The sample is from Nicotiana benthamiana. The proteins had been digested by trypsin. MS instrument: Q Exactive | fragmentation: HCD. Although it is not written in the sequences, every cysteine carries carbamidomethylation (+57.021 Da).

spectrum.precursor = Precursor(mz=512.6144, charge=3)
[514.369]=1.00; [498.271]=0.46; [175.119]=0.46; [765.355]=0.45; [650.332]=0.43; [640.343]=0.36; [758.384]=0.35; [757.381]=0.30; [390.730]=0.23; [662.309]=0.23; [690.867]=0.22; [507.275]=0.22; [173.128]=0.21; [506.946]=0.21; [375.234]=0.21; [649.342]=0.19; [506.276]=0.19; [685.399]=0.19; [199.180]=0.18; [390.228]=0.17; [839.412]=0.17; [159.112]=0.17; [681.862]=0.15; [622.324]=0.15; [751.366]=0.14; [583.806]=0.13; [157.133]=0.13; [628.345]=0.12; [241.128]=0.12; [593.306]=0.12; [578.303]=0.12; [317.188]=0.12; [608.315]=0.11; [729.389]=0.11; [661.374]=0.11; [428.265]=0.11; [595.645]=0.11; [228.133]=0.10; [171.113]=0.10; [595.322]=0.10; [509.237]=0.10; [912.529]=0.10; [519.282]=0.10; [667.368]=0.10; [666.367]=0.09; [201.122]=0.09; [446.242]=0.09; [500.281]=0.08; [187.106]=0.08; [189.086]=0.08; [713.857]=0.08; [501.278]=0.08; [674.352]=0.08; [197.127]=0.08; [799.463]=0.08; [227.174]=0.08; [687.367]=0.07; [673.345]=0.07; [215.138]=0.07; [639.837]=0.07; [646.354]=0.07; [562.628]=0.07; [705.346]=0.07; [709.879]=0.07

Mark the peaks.
y1 175.12, b2-NH3 241.13, y6 2+ 390.23, y7-NH3 2+ 446.24, b4 500.28, y4-NH3 578.30, y4 595.32, b5 628.35, y10 2+ 639.84, y5-NH3 649.34, y5 666.37, a6 729.39, b6 757.38

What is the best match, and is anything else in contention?
#1 TRLEQEIATYRR (confidence 0.99)

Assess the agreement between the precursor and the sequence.
The theoretical value, m/z 512.6145, yields a relative error of -0.1 ppm.

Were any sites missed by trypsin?
Yes, 2: after R2 and R11.